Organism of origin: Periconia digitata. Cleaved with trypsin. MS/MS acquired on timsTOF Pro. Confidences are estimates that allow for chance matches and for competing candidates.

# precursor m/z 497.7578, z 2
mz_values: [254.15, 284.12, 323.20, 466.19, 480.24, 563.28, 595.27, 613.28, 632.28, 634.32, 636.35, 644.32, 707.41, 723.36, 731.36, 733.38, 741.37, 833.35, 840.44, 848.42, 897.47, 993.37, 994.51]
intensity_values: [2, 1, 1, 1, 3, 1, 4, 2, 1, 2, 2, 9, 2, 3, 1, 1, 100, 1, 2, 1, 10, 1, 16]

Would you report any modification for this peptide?
Modifications to report: none.

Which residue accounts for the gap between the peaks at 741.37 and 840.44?
Subtraction gives 99.07, which matches the residue mass of valine (V) (99.07).

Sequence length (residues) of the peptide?
Its length is 10 residues.

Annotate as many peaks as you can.
y7 741.37 | parent 994.51 | y9 897.47 | y6 644.32 | internal PPDAVD 595.27 | internal PPDAV 480.24 | y7-H2O 723.36 | y8 840.44 | b7 634.32 | b3 254.15 | b6 563.28 | b9 848.42 | b8 733.38 | internal PDA 284.12

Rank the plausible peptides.
PGVPPDAVDK (prob. 0.99)

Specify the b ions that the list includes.
b3, b6, b7, b8 and b9.

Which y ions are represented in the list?
y6, y7, y8 and y9.

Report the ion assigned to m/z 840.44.
Peak m/z 840.44 -> y8: the last 8 residues (VPPDAVDK), charge 1+.